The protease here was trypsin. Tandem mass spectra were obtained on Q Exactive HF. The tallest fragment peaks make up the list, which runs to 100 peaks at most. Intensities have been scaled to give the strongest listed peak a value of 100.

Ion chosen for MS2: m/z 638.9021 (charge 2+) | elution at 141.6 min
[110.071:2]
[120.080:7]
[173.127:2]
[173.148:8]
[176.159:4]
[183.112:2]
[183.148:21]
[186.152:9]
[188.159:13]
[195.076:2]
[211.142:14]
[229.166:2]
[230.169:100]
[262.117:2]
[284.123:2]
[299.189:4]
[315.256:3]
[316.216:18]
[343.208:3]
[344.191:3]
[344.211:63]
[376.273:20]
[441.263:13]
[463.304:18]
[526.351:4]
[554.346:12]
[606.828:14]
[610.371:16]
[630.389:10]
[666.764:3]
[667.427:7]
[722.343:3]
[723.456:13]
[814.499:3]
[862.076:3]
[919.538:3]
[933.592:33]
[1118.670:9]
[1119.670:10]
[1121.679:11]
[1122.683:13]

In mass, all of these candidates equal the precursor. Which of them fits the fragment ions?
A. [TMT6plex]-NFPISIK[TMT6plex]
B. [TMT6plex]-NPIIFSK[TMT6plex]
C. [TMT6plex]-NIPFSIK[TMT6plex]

Answer: B, [TMT6plex]-NPIIFSK[TMT6plex].

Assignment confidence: 0.99
Annotated peaks: 120.080 (immonium F), 183.148 (PI-CO internal), 211.142 (PI internal), 230.169 (intact tag), 316.216 (a1), 344.211 (b1), 376.273 (y1), 441.263 (b2), 463.304 (y2), 526.351 (a3), 554.346 (b3), 610.371 (y3), 630.389 (p-NH3^2), 667.427 (b4), 723.456 (y4), 814.499 (b5), 933.592 (y6)